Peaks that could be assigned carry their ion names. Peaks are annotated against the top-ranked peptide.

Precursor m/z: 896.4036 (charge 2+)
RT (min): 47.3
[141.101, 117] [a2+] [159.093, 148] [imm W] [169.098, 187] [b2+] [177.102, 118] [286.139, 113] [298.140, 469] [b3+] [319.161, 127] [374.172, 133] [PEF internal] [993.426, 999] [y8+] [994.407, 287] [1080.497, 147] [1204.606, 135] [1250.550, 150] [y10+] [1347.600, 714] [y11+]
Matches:
1. APEFPAWPQYDDAER - fairly high
Modifications: none | Formula: C82H110N20O26 | Calculated mass: 1790.7900 Da | Error: +1.5 ppm | Bonds covered: 5 of 14 | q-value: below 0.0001 | Measured neutral mass: 1790.793 Da | Order taken from the database: A1-P2, A6-W7, P8-R15

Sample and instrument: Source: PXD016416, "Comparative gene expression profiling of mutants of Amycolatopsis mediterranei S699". The sample under study is from Amycolatopsis mediterranei S699. Recorded for this sample: material: cells. Enzyme: trypsin. Analysis was carried out on Q Exactive.